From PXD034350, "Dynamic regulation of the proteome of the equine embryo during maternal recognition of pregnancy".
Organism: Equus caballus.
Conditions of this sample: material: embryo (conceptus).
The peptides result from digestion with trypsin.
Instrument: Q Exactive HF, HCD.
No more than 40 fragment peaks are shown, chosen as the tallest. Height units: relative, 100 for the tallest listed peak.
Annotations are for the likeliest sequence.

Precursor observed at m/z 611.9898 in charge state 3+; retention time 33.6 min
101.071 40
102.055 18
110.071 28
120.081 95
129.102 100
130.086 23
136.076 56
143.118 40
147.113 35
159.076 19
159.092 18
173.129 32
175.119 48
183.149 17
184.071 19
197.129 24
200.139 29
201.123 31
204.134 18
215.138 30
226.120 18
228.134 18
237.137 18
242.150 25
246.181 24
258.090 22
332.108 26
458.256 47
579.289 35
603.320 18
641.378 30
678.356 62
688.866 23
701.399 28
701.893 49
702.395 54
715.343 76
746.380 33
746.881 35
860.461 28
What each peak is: y(1) +K at 147.113, y(2) +V at 246.181, y(4) +PD at 458.256, y(6) +PC(cam) at 715.343, b(5) at 579.289, b(6) +V at 678.356, y(1)-NH3 at 130.086, b(8)-H2O at 860.461, a(1) at 129.102, imm(Q) at 101.071, imm(H) at 110.071
Hits:
1. (cam)-VHLGDVISIQPC(cam)PDVK (0.20)
2. VHLGD(cam)VISIQPC(cam)PDVK (0.15)
The doubt is over which residue is modified.
Neutral mass: 1832.948 Da